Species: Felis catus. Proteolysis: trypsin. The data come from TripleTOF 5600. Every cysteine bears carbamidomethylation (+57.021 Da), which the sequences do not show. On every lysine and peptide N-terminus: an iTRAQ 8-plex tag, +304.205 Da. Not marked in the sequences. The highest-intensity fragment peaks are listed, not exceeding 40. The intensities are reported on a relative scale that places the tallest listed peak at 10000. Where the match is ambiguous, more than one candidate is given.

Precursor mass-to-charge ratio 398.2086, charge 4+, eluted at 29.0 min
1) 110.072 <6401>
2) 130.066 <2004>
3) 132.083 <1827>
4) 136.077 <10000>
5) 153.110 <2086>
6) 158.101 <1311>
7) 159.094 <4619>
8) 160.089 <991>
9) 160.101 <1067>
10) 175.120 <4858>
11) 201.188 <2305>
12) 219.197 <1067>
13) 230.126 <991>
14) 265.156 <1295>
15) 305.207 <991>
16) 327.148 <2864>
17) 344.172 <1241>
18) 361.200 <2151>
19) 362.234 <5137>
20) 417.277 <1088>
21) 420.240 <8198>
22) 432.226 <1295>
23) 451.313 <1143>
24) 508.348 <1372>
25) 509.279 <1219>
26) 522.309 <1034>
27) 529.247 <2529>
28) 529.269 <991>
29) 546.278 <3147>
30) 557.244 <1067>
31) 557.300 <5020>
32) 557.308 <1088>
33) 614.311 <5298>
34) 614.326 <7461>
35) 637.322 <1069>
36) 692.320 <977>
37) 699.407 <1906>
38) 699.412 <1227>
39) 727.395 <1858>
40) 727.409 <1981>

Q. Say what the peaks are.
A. 110.072 (imm(H)), 136.077 (imm(Y)), 159.094 (imm(W)), 175.120 (y(1)), 344.172 (y(2)-NH3), 361.200 (y(2)), 420.240 (b(1)), 529.247 (y(4)-NH3), 546.278 (y(4)), 557.300 (b(2)), 614.326 (b(3)), 692.320 (y(5)-NH3), 699.412 (a(4)), 727.409 (b(4))

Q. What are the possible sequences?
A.
1. DHGLPGYNAWR [99%]

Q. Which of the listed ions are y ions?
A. y1, y2 and y4.